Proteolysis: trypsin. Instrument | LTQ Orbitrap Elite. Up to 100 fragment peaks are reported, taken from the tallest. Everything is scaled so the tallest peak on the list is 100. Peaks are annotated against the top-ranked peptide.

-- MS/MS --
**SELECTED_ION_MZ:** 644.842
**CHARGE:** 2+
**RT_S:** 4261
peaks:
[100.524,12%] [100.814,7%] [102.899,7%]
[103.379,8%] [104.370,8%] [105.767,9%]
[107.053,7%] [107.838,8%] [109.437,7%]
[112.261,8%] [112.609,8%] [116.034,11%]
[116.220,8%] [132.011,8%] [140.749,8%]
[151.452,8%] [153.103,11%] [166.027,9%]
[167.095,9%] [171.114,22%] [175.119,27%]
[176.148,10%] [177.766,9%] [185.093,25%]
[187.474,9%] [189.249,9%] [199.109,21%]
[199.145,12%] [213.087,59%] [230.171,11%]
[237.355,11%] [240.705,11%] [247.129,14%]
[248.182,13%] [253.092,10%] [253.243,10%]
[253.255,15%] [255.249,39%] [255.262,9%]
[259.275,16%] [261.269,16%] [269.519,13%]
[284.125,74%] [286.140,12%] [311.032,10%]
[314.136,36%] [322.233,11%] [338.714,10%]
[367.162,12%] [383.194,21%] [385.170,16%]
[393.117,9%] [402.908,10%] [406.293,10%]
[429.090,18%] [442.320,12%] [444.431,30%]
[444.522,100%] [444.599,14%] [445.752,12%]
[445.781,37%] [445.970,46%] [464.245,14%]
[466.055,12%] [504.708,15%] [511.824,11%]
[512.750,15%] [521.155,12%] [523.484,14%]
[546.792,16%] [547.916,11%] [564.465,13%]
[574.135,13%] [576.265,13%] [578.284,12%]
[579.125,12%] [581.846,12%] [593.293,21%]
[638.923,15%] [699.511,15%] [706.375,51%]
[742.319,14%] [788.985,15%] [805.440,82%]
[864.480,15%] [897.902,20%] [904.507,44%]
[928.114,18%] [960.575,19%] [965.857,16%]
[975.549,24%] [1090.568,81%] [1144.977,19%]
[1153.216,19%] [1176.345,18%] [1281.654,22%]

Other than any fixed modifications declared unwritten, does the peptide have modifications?
None.

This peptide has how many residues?
The peptide has 12 residues.

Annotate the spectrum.
175.12 → y1
464.25 → y4
593.29 → y5
706.38 → y6
805.44 → y7
904.51 → y8
975.55 → y9
1090.57 → y10
199.11 → b2
314.14 → b3
385.17 → b4
576.27 → y5-NH3
367.16 → b4-H2O
171.11 → a2
286.14 → a3
284.13 → int(PDA)
383.19 → int(PDAV)

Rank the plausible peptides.
1) TPDAVVIESTTR - 0.99

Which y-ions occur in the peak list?
y1, y4, y5, y6, y7, y8, y9 and y10.

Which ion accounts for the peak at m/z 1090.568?
That's y10 at m/z 1090.568, in other words the last 10 residues (DAVVIESTTR), charge 1+.

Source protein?
Peroxisomal multifunctional enzyme type 2 (A0A3Q2GPE7), residues 489 to 500.